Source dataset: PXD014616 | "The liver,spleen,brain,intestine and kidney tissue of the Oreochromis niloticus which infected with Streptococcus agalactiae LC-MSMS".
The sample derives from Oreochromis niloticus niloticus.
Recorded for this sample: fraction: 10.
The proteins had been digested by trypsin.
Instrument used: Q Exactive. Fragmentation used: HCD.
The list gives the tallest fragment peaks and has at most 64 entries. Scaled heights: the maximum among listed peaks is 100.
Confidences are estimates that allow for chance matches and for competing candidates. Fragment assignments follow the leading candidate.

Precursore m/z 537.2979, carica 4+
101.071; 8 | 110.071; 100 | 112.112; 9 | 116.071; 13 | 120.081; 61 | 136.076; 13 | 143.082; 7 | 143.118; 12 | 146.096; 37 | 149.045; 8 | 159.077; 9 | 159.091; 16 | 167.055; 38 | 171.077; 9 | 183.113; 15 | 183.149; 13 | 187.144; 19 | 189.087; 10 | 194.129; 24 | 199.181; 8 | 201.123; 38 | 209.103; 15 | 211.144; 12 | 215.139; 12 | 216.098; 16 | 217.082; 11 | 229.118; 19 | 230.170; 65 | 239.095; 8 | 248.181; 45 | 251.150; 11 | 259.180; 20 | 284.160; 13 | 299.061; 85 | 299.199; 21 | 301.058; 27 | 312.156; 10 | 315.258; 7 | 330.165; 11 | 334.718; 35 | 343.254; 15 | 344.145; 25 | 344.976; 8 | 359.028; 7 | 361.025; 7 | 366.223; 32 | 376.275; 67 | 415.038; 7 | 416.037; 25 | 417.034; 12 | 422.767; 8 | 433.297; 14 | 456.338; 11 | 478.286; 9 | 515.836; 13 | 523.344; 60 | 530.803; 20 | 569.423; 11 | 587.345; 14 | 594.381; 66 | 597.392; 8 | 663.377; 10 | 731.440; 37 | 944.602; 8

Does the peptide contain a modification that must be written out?
Modified: yes (a TMT 6/10/11-plex tag on K18).

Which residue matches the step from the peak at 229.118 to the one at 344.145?
A residue mass of 115.027, that of aspartate (D), matches the observed gap of 115.027.

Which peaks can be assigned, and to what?
y1 at 376.275; y2 at 523.344; y3 at 594.381; y4 at 731.440; y4^2 at 366.223; y5^2 at 422.767; y7^2 at 530.803; y8^2 at 587.345; b2 at 229.118; b3 at 344.145; y6-H2O^2 at 478.286; a2 at 201.123; int(TGG) at 216.098; int(DLT-H2O) at 312.156; int(DLT) at 330.165; Imm-H at 110.071; Imm-F at 120.081; whole tag at 230.170

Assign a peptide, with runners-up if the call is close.
#1 IDDLTGGLSTLSELHAFK[TMT6plex], very strong, 99%

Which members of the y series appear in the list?
y1, y2, y3, y4, y5, y7 and y8.